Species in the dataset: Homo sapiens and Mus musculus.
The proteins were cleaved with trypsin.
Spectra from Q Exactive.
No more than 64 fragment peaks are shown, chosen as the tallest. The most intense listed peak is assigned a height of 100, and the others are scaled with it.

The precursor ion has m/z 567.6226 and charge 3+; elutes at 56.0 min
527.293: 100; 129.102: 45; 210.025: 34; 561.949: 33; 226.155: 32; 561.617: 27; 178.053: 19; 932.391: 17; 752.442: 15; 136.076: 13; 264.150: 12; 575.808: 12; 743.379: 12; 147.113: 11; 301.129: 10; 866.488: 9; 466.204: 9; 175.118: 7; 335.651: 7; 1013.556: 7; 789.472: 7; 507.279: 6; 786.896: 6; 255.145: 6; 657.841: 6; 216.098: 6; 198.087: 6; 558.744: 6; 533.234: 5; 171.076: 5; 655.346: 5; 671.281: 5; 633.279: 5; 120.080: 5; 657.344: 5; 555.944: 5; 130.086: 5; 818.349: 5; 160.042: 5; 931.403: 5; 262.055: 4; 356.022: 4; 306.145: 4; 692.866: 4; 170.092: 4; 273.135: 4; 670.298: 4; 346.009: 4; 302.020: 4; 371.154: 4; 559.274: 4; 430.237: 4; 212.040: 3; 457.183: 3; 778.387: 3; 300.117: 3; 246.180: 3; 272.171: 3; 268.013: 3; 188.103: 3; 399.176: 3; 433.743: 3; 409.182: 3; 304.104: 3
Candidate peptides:
  QSTAYHFNPKPASPR: secure
PTMs: none
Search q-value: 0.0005
Neutral mass: 1699.846 Da
Termini: one end was not made by the enzyme
Order taken from the database: P9-K10, A12-S13
Peak annotations: {"120.080": "imm F", "136.076": "imm Y", "175.118": "y1+", "188.103": "a2+", "198.087": "b2-H2O+", "216.098": "b2+", "226.155": "internal-PK", "255.145": "y2-NH3+", "264.150": "y5++", "272.171": "y2+", "273.135": "internal-YH-CO", "300.117": "b3-NH3+", "301.129": "internal-YH", "335.651": "b6-H2O++", "371.154": "b4-NH3+", "399.176": "internal-HFN", "409.182": "b7-H2O++", "430.237": "y4+", "433.743": "y8++", "466.204": "b8-H2O++", "507.279": "y9++", "527.293": "y5+", "533.234": "b5-H2O+", "561.617": "prec-H2O+++", "561.949": "prec-NH3+++", "575.808": "y10++", "657.344": "y11++", "657.841": "y11++ isotope", "670.298": "b6-H2O+", "671.281": "b6-NH3+", "692.866": "y12++", "743.379": "y13++", "752.442": "y7+", "778.387": "y14-NH3++", "786.896": "y14++", "818.349": "b7-NH3+", "866.488": "y8+", "931.403": "b8-H2O+", "932.391": "b8-NH3+", "1013.556": "y9+"}